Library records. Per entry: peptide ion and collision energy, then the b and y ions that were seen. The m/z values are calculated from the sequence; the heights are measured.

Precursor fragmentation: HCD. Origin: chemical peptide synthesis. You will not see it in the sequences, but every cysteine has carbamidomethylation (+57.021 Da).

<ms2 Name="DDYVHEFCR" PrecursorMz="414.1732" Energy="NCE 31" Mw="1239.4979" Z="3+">
<mz>168.078 175.119 231.061 241.613 315.630 335.150 374.663 380.151 394.124 424.198 482.218 505.729 563.243 611.261 748.320 847.388</mz>
<intensity>1 52 11 1 1 10 100 2 2 41 23 16 10 43 31 2</intensity>
<ion>"y2^2" "y1" "b2" "y3^2" "b5^2" "y2" "y5^2" "b6^2" "b3" "y6^2" "y3" "y7^2" "y8^2" "y4" "y5" "y6"</ion>
</ms2>

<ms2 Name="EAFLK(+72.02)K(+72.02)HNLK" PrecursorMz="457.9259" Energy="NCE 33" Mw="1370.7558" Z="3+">
<mz>147.113 201.087 260.197 374.240 456.269 511.299 512.811 586.345 711.415 911.531 1024.615</mz>
<intensity>62 8 15 33 100 57 80 23 33 50 7</intensity>
<ion>"y1" "b2" "y2" "y3" "y6^2" "y4" "y7^2" "y8^2" "y5" "y6" "y7"</ion>
</ms2>

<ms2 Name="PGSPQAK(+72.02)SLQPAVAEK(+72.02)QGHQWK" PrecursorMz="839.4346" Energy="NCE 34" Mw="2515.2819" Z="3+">
<mz>147.113 155.081 242.114 333.192 339.166 369.693 413.209 461.251 467.225 538.262 582.306 655.331 725.875 738.378 783.390 825.410 938.494 983.506 1066.553 1112.548 1183.585 1185.595 1282.654 1450.744</mz>
<intensity>55 22 36 14 15 14 28 18 27 21 19 31 36 59 22 35 28 35 69 44 91 19 47 100</intensity>
<ion>"y1" "b2" "b3" "y2" "b4" "b7^2" "b8^2" "y3" "b5" "b6" "b11^2" "y5" "y12^2" "b7" "y6" "b8" "b9" "y7" "b10" "y8" "y9" "b21^2" "y10" "y12"</ion>
</ms2>

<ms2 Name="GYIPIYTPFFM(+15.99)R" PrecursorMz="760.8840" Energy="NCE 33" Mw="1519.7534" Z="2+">
<mz>175.119 221.092 334.176 407.699 431.229 469.223 544.313 594.299 616.291 713.344 732.373 814.392 977.455 1090.539 1187.592</mz>
<intensity>14 60 10 3 11 2 1 12 4 73 2 43 100 22 66</intensity>
<ion>"y1" "b2" "b3" "y6^2" "b4" "y3" "b5" "y9^2" "y4" "y5" "y11^2" "y6" "y7" "y8" "y9"</ion>
</ms2>

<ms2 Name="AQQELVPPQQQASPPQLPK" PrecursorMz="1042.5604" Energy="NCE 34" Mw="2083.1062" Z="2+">
<mz>147.113 200.103 244.166 328.162 457.204 570.288 669.357 679.414 708.386 766.446 1415.764 1514.833</mz>
<intensity>6 12 18 11 16 16 8 44 32 7 100 5</intensity>
<ion>"y1" "b2" "y2" "b3" "b4" "b5" "b6" "y6" "y13^2" "y7" "y13" "y14"</ion>
</ms2>

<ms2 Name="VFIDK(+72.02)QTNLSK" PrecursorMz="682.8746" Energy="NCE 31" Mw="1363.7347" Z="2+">
<mz>147.113 234.145 247.144 347.229 360.228 445.751 461.272 475.255 503.264 559.806 562.320 633.340 675.371 690.378 803.430 890.494 904.477 1005.521 1018.520 1118.605 1131.604 1265.674</mz>
<intensity>13 28 100 9 4 6 14 5 6 8 29 6 4 18 2 25 1 72 1 52 1 8</intensity>
<ion>"y1" "y2" "b2" "y3" "b3" "y7^2" "y4" "b4" "y8^2" "y9^2" "y5" "y10^2" "b5" "y6" "b6" "y7" "b7" "y8" "b8" "y9" "b9" "y10"</ion>
</ms2>

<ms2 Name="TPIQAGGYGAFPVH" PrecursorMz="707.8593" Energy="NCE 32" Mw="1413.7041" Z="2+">
<mz>156.077 199.108 255.145 312.192 352.198 440.250 452.719 488.238 499.266 511.287 568.309 625.330 627.325 657.336 790.388 845.415 847.410 904.431 916.452 975.468 1063.521 1103.527 1160.573 1216.611</mz>
<intensity>100 22 9 27 65 18 2 1 14 8 2 7 9 6 3 4 2 16 6 27 11 6 1 5</intensity>
<ion>"y1" "b2" "y2" "b3" "y3" "b4" "y9^2" "y10^2" "y4" "b5" "b6" "b7" "y6" "y13^2" "y7" "b9" "y8" "y9" "b10" "y10" "b11" "y11" "b12" "y12"</ion>
</ms2>